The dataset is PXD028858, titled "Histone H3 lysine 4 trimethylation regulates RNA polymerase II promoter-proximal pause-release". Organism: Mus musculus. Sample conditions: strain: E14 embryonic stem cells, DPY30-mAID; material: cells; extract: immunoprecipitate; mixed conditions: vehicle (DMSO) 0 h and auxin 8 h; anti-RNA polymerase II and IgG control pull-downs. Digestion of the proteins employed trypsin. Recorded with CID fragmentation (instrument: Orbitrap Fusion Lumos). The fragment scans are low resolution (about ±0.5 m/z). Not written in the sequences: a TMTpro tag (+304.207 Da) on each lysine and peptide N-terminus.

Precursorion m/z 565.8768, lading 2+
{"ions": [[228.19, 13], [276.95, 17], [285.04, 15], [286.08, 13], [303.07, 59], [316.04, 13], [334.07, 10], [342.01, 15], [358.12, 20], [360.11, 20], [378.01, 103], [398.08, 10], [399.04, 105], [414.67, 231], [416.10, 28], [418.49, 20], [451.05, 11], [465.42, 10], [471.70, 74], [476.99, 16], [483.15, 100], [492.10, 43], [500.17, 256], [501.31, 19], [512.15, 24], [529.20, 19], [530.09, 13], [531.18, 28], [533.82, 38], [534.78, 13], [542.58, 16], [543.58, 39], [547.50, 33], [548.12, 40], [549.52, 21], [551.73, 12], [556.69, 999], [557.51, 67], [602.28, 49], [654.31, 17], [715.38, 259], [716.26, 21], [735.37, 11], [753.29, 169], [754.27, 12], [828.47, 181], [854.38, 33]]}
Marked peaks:
m/z 303.07: y3
m/z 399.04: y4-17
m/z 416.10: y4
m/z 512.15: y5-17
m/z 531.18: b2
m/z 556.69: precursor-18(2+)
m/z 602.28: b3
m/z 715.38: b4
m/z 716.26: b4 M+1
m/z 828.47: b5
Peptide: LLALINGL
Assignment confidence: high
Not ruled out: -
PTMs: only the fixed ones; Explained intensity: 53%; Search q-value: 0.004; Protein match: DNA mismatch repair protein Msh6 (Msh6, P54276); Protein's organism: Mus musculus; Neutral mass: 1129.739 Da